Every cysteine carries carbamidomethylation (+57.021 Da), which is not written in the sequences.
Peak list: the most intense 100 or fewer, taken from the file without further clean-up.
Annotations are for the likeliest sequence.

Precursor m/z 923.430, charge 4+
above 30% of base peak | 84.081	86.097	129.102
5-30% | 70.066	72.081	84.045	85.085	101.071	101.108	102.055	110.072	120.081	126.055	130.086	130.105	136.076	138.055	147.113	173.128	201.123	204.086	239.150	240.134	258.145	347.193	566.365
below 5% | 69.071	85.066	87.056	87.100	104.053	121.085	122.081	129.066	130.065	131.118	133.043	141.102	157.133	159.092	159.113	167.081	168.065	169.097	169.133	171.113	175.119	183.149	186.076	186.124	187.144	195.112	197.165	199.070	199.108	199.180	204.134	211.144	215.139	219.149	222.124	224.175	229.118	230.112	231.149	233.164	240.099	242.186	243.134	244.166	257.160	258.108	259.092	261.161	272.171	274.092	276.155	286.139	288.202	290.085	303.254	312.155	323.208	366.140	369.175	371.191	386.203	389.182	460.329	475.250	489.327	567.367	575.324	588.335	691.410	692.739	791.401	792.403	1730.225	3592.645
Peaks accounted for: 147.113 (y1 +K), 276.155 (y2 +E), 347.193 (y3 +A), 475.250 (y4 +Q), 588.335 (y5 +L), 257.160 (b2 +KQ), 386.203 (b3 +E), 129.102 (y1-H2O), 130.086 (y1-NH3), 258.145 (y2-H2O), 239.150 (b2-H2O), 240.134 (b2-NH3), 120.081 (b2-H2O^2), 369.175 (b3-NH3), 101.108 (a1), 371.191 (int(QEL)), 72.081 (imm(V)), 84.045 (imm(E-H2O)), 84.081 (imm(K-NH3)), 86.097 (imm(L/I)), 101.071 (imm(Q)), 102.055 (imm(E)), 110.072 (imm(H)), 133.043 (imm(C(cam))), 136.076 (imm(Y)), 85.085 (imm(K-NH3) isotope), 87.100 (imm(L/I) isotope), 130.105 (y1-H2O isotope)
Call: KQELEEICHDLEARVEEEEERCQYLQAEK
Chance of being right: 90%
Calculated mass: 3689.6938 Da
Matched intensity: 66%
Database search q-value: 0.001
Protein: Myosin-9 (Myh9, Q8VDD5)
Organism: Mus musculus

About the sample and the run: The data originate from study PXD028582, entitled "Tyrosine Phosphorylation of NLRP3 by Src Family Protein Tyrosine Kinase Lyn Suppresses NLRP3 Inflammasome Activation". The sample was obtained from Mus musculus. Enzyme used for proteolysis: trypsin. Recorded on Q Exactive HF.